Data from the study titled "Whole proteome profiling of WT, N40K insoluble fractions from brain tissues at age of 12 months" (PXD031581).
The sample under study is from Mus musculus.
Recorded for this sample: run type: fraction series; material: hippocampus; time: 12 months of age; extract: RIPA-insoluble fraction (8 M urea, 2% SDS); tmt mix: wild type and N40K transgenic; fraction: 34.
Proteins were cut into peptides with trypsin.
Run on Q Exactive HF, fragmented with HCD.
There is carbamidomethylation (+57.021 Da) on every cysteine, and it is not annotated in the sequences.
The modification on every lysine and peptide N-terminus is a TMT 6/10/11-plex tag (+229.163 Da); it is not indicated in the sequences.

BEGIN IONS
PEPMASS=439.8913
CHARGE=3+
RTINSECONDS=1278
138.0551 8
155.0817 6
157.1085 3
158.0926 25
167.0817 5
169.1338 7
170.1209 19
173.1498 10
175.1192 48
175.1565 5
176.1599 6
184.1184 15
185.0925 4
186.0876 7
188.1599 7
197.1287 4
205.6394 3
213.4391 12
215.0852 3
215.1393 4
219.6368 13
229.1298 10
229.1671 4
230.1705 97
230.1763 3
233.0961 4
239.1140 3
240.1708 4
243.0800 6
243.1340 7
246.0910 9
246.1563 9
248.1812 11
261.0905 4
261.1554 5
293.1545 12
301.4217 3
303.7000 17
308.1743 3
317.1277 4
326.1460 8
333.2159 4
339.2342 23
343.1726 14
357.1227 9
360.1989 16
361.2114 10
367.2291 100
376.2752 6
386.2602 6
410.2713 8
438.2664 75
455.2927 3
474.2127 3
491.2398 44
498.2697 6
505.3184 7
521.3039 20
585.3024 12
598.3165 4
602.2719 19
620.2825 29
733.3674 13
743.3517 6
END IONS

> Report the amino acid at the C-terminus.
R, arginine.

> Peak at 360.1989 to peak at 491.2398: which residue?
Difference 131.0409, in line with methionine (M) (residue mass 131.0405).

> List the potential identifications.
HAM(+15.99)LEMNAR
Probability: 0.99

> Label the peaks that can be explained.
175.12: y1, 246.16: y2, 360.20: y3, 491.24: y4, 620.28: y5, 733.37: y6, 367.23: b1, 184.12: b1^2, 438.27: b2, 219.64: b2^2, 585.30: b3, 293.15: b3^2, 157.11: y1-18, 158.09: y1-17, 229.13: y2-17, 343.17: y3-17, 474.21: y4-17, 602.27: y5-18, 521.30: b3-64, 339.23: a1, 410.27: a2, 186.09: internal-NA, 215.14: internal-LE-28, 233.10: internal-EM-28, 243.08: internal-EM-18, 243.13: internal-LE, 246.09: internal-MN, 261.09: internal-EM, 317.13: internal-MNA, 230.17: intact tag

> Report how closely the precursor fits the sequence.
We calculate m/z 439.8917, so the error is -0.9 ppm.